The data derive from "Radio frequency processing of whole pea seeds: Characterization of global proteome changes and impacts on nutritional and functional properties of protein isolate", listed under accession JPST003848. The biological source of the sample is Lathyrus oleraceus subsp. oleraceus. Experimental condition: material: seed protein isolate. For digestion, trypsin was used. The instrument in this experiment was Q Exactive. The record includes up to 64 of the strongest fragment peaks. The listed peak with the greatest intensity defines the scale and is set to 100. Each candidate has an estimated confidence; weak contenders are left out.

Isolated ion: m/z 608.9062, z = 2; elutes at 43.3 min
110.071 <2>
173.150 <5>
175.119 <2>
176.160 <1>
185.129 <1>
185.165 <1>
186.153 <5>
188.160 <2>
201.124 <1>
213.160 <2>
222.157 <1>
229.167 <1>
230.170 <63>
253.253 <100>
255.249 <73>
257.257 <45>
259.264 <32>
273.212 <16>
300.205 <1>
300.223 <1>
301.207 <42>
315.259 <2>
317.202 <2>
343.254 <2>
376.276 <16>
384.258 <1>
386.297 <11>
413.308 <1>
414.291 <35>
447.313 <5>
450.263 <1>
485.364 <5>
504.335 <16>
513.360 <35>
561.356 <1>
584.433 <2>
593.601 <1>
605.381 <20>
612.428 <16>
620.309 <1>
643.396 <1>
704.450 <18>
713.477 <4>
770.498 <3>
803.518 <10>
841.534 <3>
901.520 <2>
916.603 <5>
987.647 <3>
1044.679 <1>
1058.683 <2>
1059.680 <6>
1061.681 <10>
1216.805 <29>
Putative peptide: [TMT6plex]-AIVVTGAK[TMT6plex]
How sure: 99%
Modified residues: a TMT 6/10/11-plex tag on the N-terminus and a TMT 6/10/11-plex tag on K8 | Mass error: +1.8 ppm | Share of listed intensity explained: 53% | Bonds covered: 7 of 7 | Neutral mass: 1215.798 Da | Residues whose order the peaks leave open: none
Peak assignments:
110.071 <2> (?)
173.150 <5> (?)
175.119 <2> (?)
176.160 <1> (?)
185.129 <1> (?)
185.165 <1> (?)
186.153 <5> (?)
188.160 <2> (?)
201.124 <1> (?)
213.160 <2> (?)
222.157 <1> (?)
229.167 <1> (?)
230.170 <63> (whole tag)
253.253 <100> (?)
255.249 <73> (?)
257.257 <45> (?)
259.264 <32> (?)
273.212 <16> (a(1))
300.205 <1> (?)
300.223 <1> (?)
301.207 <42> (b(1))
315.259 <2> (?)
317.202 <2> (?)
343.254 <2> (?)
376.276 <16> (y(1))
384.258 <1> (?)
386.297 <11> (a(2))
413.308 <1> (?)
414.291 <35> (b(2))
447.313 <5> (y(2))
450.263 <1> (?)
485.364 <5> (a(3))
504.335 <16> (y(3))
513.360 <35> (b(3))
561.356 <1> (?)
584.433 <2> (a(4))
593.601 <1> (?)
605.381 <20> (y(4))
612.428 <16> (b(4))
620.309 <1> (?)
643.396 <1> (?)
704.450 <18> (y(5))
713.477 <4> (b(5))
770.498 <3> (b(6))
803.518 <10> (y(6))
841.534 <3> (b(7))
901.520 <2> (?)
916.603 <5> (y(7))
987.647 <3> (?)
1044.679 <1> (?)
1058.683 <2> (?)
1059.680 <6> (?)
1061.681 <10> (?)
1216.805 <29> (prec)